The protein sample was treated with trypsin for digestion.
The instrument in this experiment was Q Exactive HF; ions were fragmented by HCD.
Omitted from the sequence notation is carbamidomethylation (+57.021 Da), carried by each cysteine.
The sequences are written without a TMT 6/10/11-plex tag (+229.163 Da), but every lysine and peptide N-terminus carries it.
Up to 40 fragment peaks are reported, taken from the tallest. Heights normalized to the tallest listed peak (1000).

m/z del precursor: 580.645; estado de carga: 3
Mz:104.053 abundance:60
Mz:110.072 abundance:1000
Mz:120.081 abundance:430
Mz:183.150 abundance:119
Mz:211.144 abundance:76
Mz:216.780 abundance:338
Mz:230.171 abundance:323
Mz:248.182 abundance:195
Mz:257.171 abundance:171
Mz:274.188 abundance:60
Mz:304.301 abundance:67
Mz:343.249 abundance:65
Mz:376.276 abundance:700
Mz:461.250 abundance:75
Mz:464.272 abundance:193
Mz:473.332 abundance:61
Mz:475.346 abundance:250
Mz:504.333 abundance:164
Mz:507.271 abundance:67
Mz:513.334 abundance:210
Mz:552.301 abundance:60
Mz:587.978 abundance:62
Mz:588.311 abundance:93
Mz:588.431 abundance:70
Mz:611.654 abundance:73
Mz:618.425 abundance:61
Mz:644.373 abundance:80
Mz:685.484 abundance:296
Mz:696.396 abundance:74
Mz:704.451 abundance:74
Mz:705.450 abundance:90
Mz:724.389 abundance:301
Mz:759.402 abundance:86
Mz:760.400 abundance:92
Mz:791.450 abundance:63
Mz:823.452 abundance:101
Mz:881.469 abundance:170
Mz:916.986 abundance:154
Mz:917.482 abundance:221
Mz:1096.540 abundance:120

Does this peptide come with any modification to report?
No, nothing to report.

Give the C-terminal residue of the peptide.
Lysine (K).

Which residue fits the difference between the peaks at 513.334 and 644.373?
With a residue mass of 131.040, methionine (M) matches the gap of 131.039.

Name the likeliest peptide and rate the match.
  FSPYVSADMHK - 99%

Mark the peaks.
* 104.053 = imm. M
* 110.072 = imm. H
* 120.081 = imm. F
* 230.171 = tag ion
* 257.171 = y2++
* 376.276 = y1
* 464.272 = b2
* 513.334 = y2
* 644.373 = y3
* 696.396 = a4
* 724.389 = b4
* 759.402 = y4
* 823.452 = b5
* 917.482 = y6
* 1096.540 = b8

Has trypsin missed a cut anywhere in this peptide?
No site was missed.